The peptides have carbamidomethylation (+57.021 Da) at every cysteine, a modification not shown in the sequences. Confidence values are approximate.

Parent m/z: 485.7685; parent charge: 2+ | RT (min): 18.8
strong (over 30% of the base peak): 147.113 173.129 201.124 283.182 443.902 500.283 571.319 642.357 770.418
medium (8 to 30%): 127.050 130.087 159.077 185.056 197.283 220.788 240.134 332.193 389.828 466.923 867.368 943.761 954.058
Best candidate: VTGAAAPAAGGK
Estimated probability: 0.99
Mods: none; Precursor mass error: -2.0 ppm; Bond coverage: 6 of 11; Protein match: Fibrosin-1-like protein isoform X1 (LOC113498910, A0A7E5W377); Location: 212-223; Precursor neutral mass: 969.522 Da; Residues the ladder does not order: V1-T2, G3-A4, P7-A8, A9-G11
Peak assignments: y6+ (500.283), a2+ (173.129), y10+ (770.418), y7+ (571.319), y8+ (642.357), y1+ (147.113), b2+ (201.124), y4+ (332.193), b3-H2O+ (240.134), int. TG (159.077), y1-NH3+ (130.087)

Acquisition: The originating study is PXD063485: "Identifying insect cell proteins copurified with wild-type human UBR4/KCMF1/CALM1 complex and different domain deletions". The origin of the sample is Trichoplusia ni. Proteins were digested with trypsin. For these measurements the instrument was Orbitrap Exploris 480 and fragmentation was done by HCD.